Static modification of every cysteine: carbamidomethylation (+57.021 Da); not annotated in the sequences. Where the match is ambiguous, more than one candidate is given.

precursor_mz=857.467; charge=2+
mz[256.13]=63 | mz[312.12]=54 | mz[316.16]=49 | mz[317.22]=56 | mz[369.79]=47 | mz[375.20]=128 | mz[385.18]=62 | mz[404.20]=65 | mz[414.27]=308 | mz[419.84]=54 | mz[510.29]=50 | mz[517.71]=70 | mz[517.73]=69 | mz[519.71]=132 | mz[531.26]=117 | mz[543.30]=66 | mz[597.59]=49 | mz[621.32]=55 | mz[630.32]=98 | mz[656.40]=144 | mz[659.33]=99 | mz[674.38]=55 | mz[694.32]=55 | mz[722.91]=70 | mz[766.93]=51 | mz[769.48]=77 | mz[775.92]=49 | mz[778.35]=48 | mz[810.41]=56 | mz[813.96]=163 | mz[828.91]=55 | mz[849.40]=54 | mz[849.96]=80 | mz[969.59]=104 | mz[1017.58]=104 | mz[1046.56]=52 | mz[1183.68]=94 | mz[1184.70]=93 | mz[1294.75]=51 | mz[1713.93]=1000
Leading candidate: SPAFQVDSLLLEPLGK
Confidence: 0.99
Modified residues: none
Calculated monoisotopic mass: 1712.9349 Da
Source protein: Natural killer cell cytotoxicity receptor 3 ligand 1 (NCR3LG1, A0AAA9SCS6)
Location: 353-368
Observed mass: 1712.919 Da
Assignments:
mz[256.13]=63 "b3+" | mz[312.12]=54 "none" | mz[316.16]=49 "int PAF" | mz[317.22]=56 "y3+" | mz[369.79]=47 "none" | mz[375.20]=128 "none" | mz[385.18]=62 "b4-H2O+" | mz[404.20]=65 "none" | mz[414.27]=308 "y4+" | mz[419.84]=54 "none" | mz[510.29]=50 "none" | mz[517.71]=70 "none" | mz[517.73]=69 "none" | mz[519.71]=132 "none" | mz[531.26]=117 "b5+" | mz[543.30]=66 "y5+" | mz[597.59]=49 "none" | mz[621.32]=55 "none" | mz[630.32]=98 "b6+" | mz[656.40]=144 "y6+" | mz[659.33]=99 "none" | mz[674.38]=55 "none" | mz[694.32]=55 "none" | mz[722.91]=70 "none" | mz[766.93]=51 "none" | mz[769.48]=77 "y7+" | mz[775.92]=49 "none" | mz[778.35]=48 "none" | mz[810.41]=56 "none" | mz[813.96]=163 "y15++" | mz[828.91]=55 "none" | mz[849.40]=54 "none" | mz[849.96]=80 "none" | mz[969.59]=104 "y9+" | mz[1017.58]=104 "none" | mz[1046.56]=52 "none" | mz[1183.68]=94 "y11+" | mz[1184.70]=93 "none" | mz[1294.75]=51 "none" | mz[1713.93]=1000 "precursor+"

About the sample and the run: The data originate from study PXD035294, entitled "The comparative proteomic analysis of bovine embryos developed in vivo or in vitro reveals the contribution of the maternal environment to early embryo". Sample source (organism): Bos taurus. Experimental condition: material: pool of 4 embryos; time: 4-6 cell stage. The digesting enzyme was trypsin. MS/MS acquired on timsTOF.